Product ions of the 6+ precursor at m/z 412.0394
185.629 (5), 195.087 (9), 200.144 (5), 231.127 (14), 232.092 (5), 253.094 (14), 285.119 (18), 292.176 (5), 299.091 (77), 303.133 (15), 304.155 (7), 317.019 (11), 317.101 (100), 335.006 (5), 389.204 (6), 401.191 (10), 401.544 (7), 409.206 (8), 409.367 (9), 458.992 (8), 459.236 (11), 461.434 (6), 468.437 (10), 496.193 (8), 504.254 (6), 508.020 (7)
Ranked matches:
1) HDWGHEKQRKHNLGHGHKHE (confidence 0.90)
PTMs: none | Formula: C106H155N41O29 | Backbone bonds with an ion: 5 of 19 | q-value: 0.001 | Protein match: Kininogen-1 (KNG1, P01042) | Residues: 429-448 | Neutral mass: 2466.193 Da
Fragment annotation:
185.629 5 n/a
195.087 9 n/a
200.144 5 n/a
231.127 14 n/a
232.092 5 n/a
253.094 14 b2
285.119 18 y2
292.176 5 n/a
299.091 77 n/a
303.133 15 n/a
304.155 7 y5^2
317.019 11 n/a
317.101 100 n/a
335.006 5 n/a
389.204 6 n/a
401.191 10 y7^2
401.544 7 n/a
409.206 8 p-NH3^6
409.367 9 n/a
458.992 8 n/a
459.236 11 n/a
461.434 6 n/a
468.437 10 n/a
496.193 8 b4
504.254 6 n/a
508.020 7 n/a

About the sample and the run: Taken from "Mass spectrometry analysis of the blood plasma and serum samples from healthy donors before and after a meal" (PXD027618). Derived from Homo sapiens. Serum mixed with guanidine hydrochloride; peptides separated from proteins by 10 kDa ultrafiltration; desalted on C18 SPE; nano-LC-MS/MS on Q Exactive HF, label-free. Conditions of this sample: material: blood serum; clinical group: healthy; extract: endogenous peptides (below 10 kDa ultrafiltrate, C18 desalted). The peptides were measured without protease digestion. Mass spectrometer used: Q Exactive HF.